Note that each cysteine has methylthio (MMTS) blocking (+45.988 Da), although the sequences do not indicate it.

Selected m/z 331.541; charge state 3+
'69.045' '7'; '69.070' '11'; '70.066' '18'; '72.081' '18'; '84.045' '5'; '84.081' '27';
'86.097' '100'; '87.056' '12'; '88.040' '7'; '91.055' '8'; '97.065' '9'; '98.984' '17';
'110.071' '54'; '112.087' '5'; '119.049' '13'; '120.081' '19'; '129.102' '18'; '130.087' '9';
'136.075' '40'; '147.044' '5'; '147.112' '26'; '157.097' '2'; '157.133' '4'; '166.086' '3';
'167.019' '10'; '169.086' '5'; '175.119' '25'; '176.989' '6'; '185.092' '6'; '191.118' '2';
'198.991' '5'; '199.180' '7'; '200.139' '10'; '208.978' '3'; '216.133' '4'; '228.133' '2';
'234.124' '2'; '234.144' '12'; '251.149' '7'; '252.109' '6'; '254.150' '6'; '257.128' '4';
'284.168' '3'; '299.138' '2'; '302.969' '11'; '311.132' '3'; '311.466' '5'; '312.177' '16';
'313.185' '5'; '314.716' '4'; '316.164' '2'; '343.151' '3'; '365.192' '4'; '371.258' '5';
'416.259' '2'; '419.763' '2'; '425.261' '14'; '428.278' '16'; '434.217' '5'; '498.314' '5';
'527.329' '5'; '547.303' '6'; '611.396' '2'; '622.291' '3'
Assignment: HNILALRR
Estimated confidence: probable
Modified residues: none
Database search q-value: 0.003
Species: Saccharomyces cerevisiae
Neutral mass: 991.601 Da
Marked peaks: y1+ (175.119), y5++ (314.716), y6++ (371.258), y7++ (428.278), b2+ (252.109), b3+ (365.192), y4-NH3+ (498.314), y5-NH3+ (611.396), y7-NH3++ (419.763), imm L/I (86.097), imm N (87.056), imm H (110.071), imm R-NH3 (112.087)

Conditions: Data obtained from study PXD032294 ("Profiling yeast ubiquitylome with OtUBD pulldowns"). The biological source of the sample is Saccharomyces cerevisiae. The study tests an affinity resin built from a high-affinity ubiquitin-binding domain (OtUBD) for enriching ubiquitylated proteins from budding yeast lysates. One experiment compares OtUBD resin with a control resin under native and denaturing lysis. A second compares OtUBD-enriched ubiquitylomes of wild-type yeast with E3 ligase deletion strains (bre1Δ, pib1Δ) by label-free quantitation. Sample conditions: material: whole cell lysate, affinity pulldown eluate; medium: YPD; time: mid-exponential phase. The sample was digested using trypsin. The measurements were made on Q Exactive.